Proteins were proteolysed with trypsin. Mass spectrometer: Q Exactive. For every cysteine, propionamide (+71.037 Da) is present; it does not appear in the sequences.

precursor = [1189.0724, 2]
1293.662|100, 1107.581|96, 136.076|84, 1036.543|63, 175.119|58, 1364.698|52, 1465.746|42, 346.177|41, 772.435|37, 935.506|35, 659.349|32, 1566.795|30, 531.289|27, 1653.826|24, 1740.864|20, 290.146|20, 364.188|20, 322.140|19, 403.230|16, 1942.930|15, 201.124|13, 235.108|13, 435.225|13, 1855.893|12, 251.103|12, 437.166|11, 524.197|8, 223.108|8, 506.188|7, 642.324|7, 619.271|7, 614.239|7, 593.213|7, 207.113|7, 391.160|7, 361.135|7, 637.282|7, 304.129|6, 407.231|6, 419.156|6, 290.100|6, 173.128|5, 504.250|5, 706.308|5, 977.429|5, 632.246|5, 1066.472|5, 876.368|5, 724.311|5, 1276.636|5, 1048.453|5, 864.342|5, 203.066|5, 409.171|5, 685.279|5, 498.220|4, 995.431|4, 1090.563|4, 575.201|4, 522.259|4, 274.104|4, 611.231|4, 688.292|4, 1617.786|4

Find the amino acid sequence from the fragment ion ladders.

In neutral form, the 2+ precursor at m/z 1189.0724 has a mass of 2376.130 Da.

y series, read from the C-terminus, starting from water plus a proton (19.018):
y1 175.119: +156.101 = R
y2 290.146: +115.027 = D
y3 403.230: +113.084 = L/I
y4 531.289: +128.059 = Q
y5 659.349: +128.060 = Q
y6 772.435: +113.086 = L/I
y8 1036.543: +264.108 = possibly T + Y (order not shown)
y9 1107.581: +71.038 = A
y10 1293.662: +186.081 = W
y11 1364.698: +71.036 = A
y12 1465.746: +101.048 = T
y13 1566.795: +101.049 = T
y14 1653.826: +87.031 = S
y15 1740.864: +87.038 = S
y16 1855.893: +115.029 = D
y17 1942.930: +87.037 = S
Last y -> MH+ (whole peptide): 434.21 = residues not identified by this step

Here is the b series, read from the N-terminus and starting from a proton (1.007):
b2 201.124: +200.117 = possibly L/I + S, or T + V (order not shown)
b3 364.188: +163.064 = Y
b4 435.225: +71.037 = A
b5 522.259: +87.034 = S
b6 637.282: +115.023 = D
b7 724.311: +87.029 = S

Reading, N- to C-terminus: [200.117]YASDSSTTAWA[264.108]LQQLDR (unresolved stretches are given as masses). L is written for L/I.

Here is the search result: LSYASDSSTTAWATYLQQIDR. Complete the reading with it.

200.117 Da is LS, whose residues add up to 200.116.
264.108 Da is TY, whose residues add up to 264.111.
Its calculated mass is 2376.123 Da, and the precursor gives 2376.130.

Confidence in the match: almost certain
Identified fragments: 175.119 (y1) | 290.146 (y2) | 403.230 (y3) | 531.289 (y4) | 659.349 (y5) | 772.435 (y6) | 1036.543 (y8) | 1107.581 (y9) | 1293.662 (y10) | 1364.698 (y11) | 1465.746 (y12) | 1566.795 (y13) | 1653.826 (y14) | 1740.864 (y15) | 1855.893 (y16) | 1942.930 (y17) | 201.124 (b2) | 364.188 (b3) | 435.225 (b4) | 522.259 (b5) | 637.282 (b6) | 724.311 (b7) | 642.324 (y5-NH3) | 1090.563 (y9-NH3) | 1276.636 (y10-NH3) | 346.177 (b3-H2O) | 504.250 (b5-H2O) | 619.271 (b6-H2O) | 706.308 (b7-H2O) | 995.431 (b10-H2O) | 1066.472 (b11-H2O) | 173.128 (a2) | 407.231 (a4) | 203.066 (int SD) | 207.113 (int YA-CO) | 223.108 (int SY-CO) | 235.108 (int YA) | 251.103 (int SY) | 274.104 (int ASD) | 290.100 (int SDS) | 304.129 (int SYA-H2O) | 322.140 (int SYA) | 361.135 (int ASDS) | 409.171 (int SYAS) | 437.166 (int YASD) | 136.076 (immonium Y)